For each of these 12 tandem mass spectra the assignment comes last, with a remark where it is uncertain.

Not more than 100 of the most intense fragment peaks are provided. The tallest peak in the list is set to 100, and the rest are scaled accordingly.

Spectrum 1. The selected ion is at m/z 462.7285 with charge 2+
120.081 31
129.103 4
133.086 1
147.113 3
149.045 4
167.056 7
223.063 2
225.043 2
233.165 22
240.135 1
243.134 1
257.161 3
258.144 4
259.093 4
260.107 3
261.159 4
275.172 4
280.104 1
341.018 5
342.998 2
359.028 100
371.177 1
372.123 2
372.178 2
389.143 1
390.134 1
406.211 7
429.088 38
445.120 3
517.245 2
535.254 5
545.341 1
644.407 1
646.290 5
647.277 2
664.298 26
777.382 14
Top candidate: FLEEMQK (confidence 0.98)
Calculated monoisotopic mass: 923.4423 Da
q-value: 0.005
Measured neutral mass: 923.442 Da
Explained peaks:
- y1, 147.113
- y2, 275.172
- y3, 406.211
- y4, 535.254
- y5, 664.298
- y6, 777.382
- b2, 261.159
- y1-H2O, 129.103
- y2-H2O, 257.161
- y2-NH3, 258.144
- y4-H2O, 517.245
- y5-H2O, 646.290
- y5-NH3, 647.277
- a2, 233.165
- internal-LE, 243.134
- internal-EE, 259.093
- internal-MQ, 260.107
- internal-EEM-H2O, 372.123
- internal-LEE, 372.178
- internal-EEM, 390.134
- immonium F, 120.081

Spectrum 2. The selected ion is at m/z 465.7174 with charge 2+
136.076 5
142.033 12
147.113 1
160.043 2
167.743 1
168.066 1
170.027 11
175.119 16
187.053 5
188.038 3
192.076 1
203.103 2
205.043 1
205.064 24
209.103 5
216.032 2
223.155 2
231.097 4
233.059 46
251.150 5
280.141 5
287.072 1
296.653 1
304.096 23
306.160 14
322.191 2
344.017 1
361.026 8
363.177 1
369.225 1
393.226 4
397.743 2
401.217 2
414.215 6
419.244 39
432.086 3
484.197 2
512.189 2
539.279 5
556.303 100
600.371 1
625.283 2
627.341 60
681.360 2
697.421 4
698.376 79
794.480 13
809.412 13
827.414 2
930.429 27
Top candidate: none found
Measured neutral mass: 929.420 Da

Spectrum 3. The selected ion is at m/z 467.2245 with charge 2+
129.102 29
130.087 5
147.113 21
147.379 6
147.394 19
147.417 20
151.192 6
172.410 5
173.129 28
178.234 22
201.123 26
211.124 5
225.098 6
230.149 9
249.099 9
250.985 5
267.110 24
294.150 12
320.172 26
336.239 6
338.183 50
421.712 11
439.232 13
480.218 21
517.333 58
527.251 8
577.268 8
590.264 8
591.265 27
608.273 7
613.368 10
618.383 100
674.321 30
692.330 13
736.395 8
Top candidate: no confident match
Measured neutral mass: 932.434 Da

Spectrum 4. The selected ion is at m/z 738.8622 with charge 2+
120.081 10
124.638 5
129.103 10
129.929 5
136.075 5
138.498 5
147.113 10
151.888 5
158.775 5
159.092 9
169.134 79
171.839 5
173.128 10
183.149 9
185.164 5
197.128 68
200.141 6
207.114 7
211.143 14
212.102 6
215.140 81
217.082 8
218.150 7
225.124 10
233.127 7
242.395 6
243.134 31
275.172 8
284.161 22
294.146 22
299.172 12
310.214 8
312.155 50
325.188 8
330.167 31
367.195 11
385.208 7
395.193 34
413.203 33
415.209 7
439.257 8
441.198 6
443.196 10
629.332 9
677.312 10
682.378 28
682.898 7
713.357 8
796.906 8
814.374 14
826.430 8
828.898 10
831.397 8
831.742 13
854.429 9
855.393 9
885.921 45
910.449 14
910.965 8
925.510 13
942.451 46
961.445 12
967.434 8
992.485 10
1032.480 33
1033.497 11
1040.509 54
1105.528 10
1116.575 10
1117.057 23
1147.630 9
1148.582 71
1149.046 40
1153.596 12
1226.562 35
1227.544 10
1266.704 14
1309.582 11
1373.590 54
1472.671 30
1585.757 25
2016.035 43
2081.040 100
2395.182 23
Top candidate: unknown
Measured neutral mass: 1475.710 Da

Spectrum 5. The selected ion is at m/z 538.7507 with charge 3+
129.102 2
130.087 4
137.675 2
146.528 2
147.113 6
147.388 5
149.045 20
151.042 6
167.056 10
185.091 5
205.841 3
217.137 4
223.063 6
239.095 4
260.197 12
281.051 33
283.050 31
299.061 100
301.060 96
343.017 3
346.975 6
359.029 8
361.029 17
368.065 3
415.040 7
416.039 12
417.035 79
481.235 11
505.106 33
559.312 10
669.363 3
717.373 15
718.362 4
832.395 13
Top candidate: not identified
Measured neutral mass: 1613.230 Da

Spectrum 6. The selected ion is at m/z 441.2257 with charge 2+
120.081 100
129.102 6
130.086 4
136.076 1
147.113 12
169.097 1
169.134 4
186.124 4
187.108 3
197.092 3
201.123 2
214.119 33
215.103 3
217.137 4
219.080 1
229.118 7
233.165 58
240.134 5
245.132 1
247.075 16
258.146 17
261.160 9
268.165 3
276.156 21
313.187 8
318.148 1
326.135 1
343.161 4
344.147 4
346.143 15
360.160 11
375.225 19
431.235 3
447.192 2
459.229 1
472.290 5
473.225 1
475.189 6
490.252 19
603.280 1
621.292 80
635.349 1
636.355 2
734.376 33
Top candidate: FLMDVEK (confidence 0.98)
Calculated monoisotopic mass: 880.4364 Da
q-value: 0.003
Measured neutral mass: 880.437 Da
Explained peaks:
- y1, 147.113
- y2, 276.156
- y3, 375.225
- y4, 490.252
- y5, 621.292
- y6, 734.376
- b2, 261.160
- y1-H2O, 129.102
- y1-NH3, 130.086
- y2-H2O, 258.146
- y4-NH3, 473.225
- y5-H2O, 603.280
- a2, 233.165
- internal-DV-CO, 187.108
- internal-VE-CO, 201.123
- internal-DV, 215.103
- internal-LM-CO, 217.137
- internal-MD-CO, 219.080
- internal-VE, 229.118
- internal-LM, 245.132
- internal-MD, 247.075
- internal-DVE-H2O, 326.135
- internal-DVE, 344.147
- internal-MDV, 346.143
- internal-LMD, 360.160
- internal-LMDV, 459.229
- internal-MDVE, 475.189
- immonium F, 120.081

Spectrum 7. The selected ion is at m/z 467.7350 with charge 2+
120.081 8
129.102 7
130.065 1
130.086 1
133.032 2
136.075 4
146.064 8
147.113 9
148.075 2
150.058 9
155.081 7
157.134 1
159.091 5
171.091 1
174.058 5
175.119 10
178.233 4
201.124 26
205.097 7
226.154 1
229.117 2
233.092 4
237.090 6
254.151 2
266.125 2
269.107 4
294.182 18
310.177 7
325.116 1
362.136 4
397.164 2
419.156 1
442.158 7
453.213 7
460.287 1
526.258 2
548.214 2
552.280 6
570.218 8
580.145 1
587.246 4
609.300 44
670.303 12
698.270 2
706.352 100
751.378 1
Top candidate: DIPGVYDR (confidence 0.75) / something unlisted (confidence 0.25)
Measured neutral mass: 933.455 Da
Explained peaks:
- y1, 175.119
- y3, 453.213
- y4, 552.280
- y5, 609.300
- y6, 706.352
- b2, 229.117
- a2, 201.124
- internal-PG, 155.081
- internal-PGV, 254.151
- immonium Y, 136.075

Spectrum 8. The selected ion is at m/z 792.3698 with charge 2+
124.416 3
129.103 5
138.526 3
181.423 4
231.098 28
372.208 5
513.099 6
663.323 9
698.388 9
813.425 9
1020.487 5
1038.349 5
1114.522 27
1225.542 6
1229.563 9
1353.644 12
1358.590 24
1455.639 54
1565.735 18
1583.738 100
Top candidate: no confident match
Measured neutral mass: 1582.725 Da

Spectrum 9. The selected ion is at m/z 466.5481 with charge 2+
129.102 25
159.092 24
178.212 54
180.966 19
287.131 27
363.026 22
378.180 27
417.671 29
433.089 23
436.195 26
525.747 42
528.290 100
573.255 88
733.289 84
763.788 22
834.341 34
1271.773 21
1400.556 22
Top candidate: unassigned
Measured neutral mass: 931.082 Da

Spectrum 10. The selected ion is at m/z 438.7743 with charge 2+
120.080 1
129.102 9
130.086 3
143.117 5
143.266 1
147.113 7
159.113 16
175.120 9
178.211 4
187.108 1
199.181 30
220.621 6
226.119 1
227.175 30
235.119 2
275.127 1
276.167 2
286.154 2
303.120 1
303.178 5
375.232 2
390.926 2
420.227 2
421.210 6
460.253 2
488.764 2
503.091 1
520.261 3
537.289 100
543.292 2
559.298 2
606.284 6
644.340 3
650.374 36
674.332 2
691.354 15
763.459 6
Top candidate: LLLPHQR (confidence 0.60) / LLIPHQR (confidence 0.25) / something unlisted (confidence 0.15)
Leucine and isoleucine cannot be told apart here.
Measured neutral mass: 875.534 Da
Explained peaks, assuming the first:
- y1, 175.120
- y2, 303.178
- y4, 537.289
- y5, 650.374
- y6, 763.459
- b2, 227.175
- y2-NH3, 286.154
- y4-NH3, 520.261
- a2, 199.181
- internal-PH, 235.119

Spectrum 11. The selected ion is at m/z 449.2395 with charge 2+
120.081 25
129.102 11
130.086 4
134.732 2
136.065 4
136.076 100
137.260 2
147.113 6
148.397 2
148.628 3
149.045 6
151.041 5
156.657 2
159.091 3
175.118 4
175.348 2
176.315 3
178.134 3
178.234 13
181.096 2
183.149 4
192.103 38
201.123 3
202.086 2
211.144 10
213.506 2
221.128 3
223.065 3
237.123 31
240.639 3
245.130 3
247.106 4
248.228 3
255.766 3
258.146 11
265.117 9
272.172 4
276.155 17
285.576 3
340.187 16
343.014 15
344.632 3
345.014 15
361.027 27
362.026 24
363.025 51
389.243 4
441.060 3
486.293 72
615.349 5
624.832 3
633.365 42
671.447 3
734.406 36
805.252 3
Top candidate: YTFPLEK (confidence 0.98)
Calculated monoisotopic mass: 896.4644 Da
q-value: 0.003
Measured neutral mass: 896.464 Da
Explained peaks:
- y1, 147.113
- y2, 276.155
- y3, 389.243
- y4, 486.293
- y5, 633.365
- y6, 734.406
- b2, 265.117
- y1-H2O, 129.102
- y1-NH3, 130.086
- y2-H2O, 258.146
- y5-H2O, 615.349
- b2-H2O, 247.106
- a2, 237.123
- internal-PL-CO, 183.149
- internal-PL, 211.144
- internal-FP, 245.130
- internal-PLE, 340.187
- immonium F, 120.081
- immonium Y, 136.076

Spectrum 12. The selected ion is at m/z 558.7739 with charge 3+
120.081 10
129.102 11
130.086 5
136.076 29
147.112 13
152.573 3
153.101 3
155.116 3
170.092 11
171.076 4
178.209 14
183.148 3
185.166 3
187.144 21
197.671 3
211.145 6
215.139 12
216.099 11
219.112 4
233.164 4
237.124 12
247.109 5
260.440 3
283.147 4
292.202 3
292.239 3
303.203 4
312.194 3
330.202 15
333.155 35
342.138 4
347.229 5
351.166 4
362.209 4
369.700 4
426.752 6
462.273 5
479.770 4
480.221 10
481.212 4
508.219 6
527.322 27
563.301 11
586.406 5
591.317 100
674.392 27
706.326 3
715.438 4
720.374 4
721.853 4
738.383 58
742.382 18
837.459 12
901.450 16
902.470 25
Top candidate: none found
Measured neutral mass: 1673.300 Da

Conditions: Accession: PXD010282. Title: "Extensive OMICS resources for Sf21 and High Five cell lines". Organisms in this study: Spodoptera frugiperda and Trichoplusia ni. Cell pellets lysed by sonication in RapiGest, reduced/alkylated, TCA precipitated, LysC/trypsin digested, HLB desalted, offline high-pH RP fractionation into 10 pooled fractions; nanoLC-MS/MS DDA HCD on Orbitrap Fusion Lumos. The peptides come from proteins digested with trypsin. The peak lists were processed by MaxQuant, which moves fragments of known charge to their 1+ m/z.